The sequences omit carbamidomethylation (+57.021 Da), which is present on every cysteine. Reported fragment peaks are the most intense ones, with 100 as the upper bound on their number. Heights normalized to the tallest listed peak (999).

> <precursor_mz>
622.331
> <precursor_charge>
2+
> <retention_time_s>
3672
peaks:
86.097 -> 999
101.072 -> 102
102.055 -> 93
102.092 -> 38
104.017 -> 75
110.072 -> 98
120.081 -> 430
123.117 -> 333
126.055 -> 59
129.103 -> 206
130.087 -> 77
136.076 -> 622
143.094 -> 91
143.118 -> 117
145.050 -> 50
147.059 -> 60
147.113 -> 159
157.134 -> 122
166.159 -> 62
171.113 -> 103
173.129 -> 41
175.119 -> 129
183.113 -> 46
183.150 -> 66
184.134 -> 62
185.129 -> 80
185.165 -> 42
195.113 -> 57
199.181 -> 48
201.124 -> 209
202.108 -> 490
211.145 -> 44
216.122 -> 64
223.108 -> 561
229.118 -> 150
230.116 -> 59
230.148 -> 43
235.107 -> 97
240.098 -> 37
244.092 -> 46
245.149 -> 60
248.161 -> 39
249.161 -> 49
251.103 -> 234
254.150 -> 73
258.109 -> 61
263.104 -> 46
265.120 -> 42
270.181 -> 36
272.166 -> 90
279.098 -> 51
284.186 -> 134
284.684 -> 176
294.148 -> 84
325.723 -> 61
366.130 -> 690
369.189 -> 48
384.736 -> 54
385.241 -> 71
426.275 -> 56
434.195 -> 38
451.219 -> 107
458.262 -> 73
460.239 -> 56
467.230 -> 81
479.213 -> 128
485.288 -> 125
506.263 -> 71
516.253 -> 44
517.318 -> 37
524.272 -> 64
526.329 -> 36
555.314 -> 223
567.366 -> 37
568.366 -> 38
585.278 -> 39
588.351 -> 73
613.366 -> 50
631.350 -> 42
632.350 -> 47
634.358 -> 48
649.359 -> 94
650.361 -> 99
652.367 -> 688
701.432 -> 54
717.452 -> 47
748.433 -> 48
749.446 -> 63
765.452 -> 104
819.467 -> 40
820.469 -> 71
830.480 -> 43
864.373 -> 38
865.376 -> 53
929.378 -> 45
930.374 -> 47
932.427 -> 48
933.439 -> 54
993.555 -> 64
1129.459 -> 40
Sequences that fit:
1) SYDILPPPVDK | confident
Molecular formula: C58H90N12O18
Calculated monoisotopic mass: 1242.6496 Da
Matched intensity: 48%
Backbone bonds with an ion: 7 of 10
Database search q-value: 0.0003
Source protein: Phosphoglycerate mutase (Esi_0254_0031, D8LJG3)
Residues: 147-157
Neutral mass: 1242.647 Da
Stretches of unproven order: S1-Y2, P8-D10
Explained peaks: imm L/I 86.10 | y1-18 129.10 | y1-17 130.09 | imm Y 136.08 | y1 147.11 | LP-28 internal 183.15 | PP internal 195.11 | DI-28 internal 201.12 | LP internal 211.15 | a2 223.11 | DI internal 229.12 | b2 251.10 | YD internal 279.10 | b3 366.13 | a4 451.22 | y4 458.26 | b4 479.21 | PPPVD internal 506.26 | y5 555.31 | y6-18 634.36 | y6 652.37 | y7 765.45 | y9 993.56

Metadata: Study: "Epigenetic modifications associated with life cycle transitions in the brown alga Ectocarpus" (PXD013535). Material from Ectocarpus siliculosus was analysed. Experimental condition: strain: Ec32; material: histones from isolated nuclei; extract: acid-extracted histones, SDS-PAGE gel band, protease digest. Protein digestion was performed with trypsin. Tandem mass spectra were obtained on Q Exactive HF-X by means of HCD fragmentation.